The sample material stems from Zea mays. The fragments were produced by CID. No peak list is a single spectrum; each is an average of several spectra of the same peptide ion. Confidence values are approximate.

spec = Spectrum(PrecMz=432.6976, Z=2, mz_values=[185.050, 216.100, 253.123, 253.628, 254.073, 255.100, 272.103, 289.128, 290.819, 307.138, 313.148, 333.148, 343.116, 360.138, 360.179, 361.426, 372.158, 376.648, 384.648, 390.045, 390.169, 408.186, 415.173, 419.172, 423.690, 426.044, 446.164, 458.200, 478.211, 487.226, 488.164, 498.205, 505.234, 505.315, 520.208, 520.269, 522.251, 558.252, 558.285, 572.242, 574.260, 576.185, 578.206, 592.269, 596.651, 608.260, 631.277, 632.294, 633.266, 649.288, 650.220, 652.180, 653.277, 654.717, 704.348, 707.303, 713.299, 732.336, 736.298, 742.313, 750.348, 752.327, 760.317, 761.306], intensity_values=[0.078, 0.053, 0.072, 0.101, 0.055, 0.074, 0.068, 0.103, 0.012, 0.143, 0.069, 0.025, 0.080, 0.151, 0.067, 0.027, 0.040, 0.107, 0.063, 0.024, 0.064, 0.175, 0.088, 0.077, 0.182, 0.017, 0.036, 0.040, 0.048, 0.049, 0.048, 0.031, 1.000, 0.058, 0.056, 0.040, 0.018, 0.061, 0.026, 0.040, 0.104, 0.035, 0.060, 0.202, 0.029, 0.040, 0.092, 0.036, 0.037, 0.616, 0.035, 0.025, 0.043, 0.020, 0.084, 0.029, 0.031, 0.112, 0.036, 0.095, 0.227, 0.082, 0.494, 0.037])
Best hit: NTGSPTC(+57.02)K
Confidence in the match: 99%
Other contenders: none
PTMs: carbamidomethylation on C7
Chemical formula: C33H57N11O14S
Theoretical neutral mass: 863.3807 Da
Backbone bonds with an ion: 6 of 7
Residues the ladder does not order: C7-K8
Explained peaks: 307.138 (y_2) | 408.186 (y_3) | 505.234 (y_4) | 253.123 (y_4²⁺) | 592.269 (y_5) | 649.288 (y_6) | 750.348 (y_7) | 216.100 (b_2) | 360.138 (b_4) | 558.252 (b_6) | 289.128 (y_2-H2O) | 390.169 (y_3-H2O) | 487.226 (y_4-H2O) | 574.260 (y_5-H2O) | 631.277 (y_6-H2O) | 732.336 (y_7-H2O) | 255.100 (b_3-H2O) | 343.116 (b_4-NH3) | 423.690 (parent-H2O²⁺) | 446.164 (int(SPTC(+57.02)))